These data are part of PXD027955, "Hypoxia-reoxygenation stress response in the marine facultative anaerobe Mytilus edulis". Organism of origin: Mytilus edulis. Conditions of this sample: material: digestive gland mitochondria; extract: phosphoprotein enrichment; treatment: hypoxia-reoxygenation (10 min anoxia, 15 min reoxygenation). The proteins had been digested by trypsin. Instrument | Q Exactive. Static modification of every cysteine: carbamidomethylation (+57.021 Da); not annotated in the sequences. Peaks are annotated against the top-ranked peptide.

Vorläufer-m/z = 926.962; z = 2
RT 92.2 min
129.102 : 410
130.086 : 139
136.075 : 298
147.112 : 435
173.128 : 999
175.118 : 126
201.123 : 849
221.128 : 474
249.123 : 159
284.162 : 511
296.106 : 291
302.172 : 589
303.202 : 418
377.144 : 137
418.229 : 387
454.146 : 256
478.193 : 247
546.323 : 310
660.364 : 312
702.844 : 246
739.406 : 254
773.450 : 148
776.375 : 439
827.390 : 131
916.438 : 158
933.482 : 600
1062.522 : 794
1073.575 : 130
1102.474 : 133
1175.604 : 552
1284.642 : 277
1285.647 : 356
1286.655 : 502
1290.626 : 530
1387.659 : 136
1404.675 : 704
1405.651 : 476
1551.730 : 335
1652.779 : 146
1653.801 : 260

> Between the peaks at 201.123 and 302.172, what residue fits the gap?
The difference is 101.049, which corresponds to threonine (T), residue mass 101.048.

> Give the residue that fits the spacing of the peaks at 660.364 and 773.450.
The observed gap, 113.086, agrees with the residue mass of leucine or isoleucine (L/I), 113.084.

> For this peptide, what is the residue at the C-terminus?
The residue is lysine (K).

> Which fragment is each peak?
y1-H2O: 129.102
y1-NH3: 130.086
y1: 147.112
a2: 173.128
b2: 201.123
internal TF-CO: 221.128
internal TF: 249.123
b3-H2O: 284.162
b3: 302.172
y3: 303.202
internal FND: 377.144
y4: 418.229
internal TFND: 478.193
y5: 546.323
y6: 660.364
y12^2: 702.844
y7: 773.450
y13^2: 776.375
y8: 933.482
y9: 1062.522
y10: 1175.604
y11: 1290.626
y12-NH3: 1387.659
y12: 1404.675
y13: 1551.730
y14: 1652.779

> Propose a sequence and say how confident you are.
SLTFNDLECLNKDGVK
Estimated probability: 99%

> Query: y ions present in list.
y1, y3, y4, y5, y6, y7, y8, y9, y10, y11, y12, y13 and y14.

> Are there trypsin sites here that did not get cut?
Uncut after K12; total 1.

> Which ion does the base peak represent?
m/z 173.128 is a2: the first 2 residues (SL), charge 1+, minus CO.

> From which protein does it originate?
Band 7 domain-containing protein (MEDL_3242, A0A8S3PZF0), residues 75 to 90.